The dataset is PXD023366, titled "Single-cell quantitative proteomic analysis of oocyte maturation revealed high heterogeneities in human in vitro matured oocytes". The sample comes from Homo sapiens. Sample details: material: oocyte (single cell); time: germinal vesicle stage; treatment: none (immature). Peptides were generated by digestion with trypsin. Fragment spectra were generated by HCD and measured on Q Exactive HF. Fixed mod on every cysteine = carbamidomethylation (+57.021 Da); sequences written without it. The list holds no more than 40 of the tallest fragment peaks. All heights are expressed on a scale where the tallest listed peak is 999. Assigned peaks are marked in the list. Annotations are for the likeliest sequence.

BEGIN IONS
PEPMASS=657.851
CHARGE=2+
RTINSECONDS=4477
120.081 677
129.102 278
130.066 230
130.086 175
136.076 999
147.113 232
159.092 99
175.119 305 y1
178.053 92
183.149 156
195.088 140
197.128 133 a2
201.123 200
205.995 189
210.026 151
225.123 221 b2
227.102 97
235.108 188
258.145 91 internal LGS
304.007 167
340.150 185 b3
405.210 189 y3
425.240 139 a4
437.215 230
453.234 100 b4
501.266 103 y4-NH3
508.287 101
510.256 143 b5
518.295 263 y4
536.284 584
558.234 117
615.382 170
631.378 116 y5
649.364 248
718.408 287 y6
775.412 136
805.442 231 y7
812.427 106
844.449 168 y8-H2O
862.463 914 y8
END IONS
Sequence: (-17.03)-QLDLGSSILTER [high]
Formula: C56H95N15O21
Monoisotopic mass: 1313.6827 Da
Intensity explained: 38%
Bonds covered: 9 of 11
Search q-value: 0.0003
Source protein: NACHT, LRR and PYD domains-containing protein 5 (NLRP5, P59047)
Location: 785-796
Organism: Homo sapiens